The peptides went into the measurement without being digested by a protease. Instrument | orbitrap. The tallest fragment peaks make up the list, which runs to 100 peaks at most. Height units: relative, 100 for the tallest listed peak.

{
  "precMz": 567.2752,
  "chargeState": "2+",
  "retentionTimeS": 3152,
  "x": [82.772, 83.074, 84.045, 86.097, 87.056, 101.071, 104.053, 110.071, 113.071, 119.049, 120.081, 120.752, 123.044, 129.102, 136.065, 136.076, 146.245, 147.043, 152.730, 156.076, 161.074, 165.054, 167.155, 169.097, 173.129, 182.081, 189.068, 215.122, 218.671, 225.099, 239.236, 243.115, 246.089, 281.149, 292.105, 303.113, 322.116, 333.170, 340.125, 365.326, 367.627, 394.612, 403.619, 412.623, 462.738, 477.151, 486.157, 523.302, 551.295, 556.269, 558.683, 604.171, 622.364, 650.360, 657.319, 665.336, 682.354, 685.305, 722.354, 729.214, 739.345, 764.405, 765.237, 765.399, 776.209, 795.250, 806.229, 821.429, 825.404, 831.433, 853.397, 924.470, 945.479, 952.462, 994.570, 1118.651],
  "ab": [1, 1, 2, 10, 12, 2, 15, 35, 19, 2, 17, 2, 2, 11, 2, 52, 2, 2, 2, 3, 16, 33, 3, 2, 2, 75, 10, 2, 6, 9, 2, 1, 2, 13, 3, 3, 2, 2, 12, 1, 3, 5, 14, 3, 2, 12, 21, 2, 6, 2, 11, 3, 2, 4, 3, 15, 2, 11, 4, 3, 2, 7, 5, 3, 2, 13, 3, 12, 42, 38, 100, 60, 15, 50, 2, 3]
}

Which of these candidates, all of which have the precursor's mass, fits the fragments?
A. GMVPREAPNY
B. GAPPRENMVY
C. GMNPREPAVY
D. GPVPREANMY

It's C: GMNPREPAVY. Count the b and y ions that match: 4 for A, 5 for B, 10 for C and 3 for D.

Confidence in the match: 0.99
Peak annotations: 84.045 [E-H2O immonium], 87.056 [N immonium], 104.053 [M immonium], 136.076 [Y immonium], 161.074 [a(2)+], 169.097 [int(PA)], 182.081 [y(1)+], 189.068 [b(2)+], 246.089 [int(MN)], 281.149 [y(2)+], 303.113 [b(3)+], 551.295 [int(PREPA)], 556.269 [b(5)+], 650.360 [int(PREPAV)], 685.305 [b(6)+], 825.404 [a(8)+], 831.433 [y(7)+], 853.397 [b(8)+], 924.470 [a(9)+], 945.479 [y(8)+], 952.462 [b(9)+]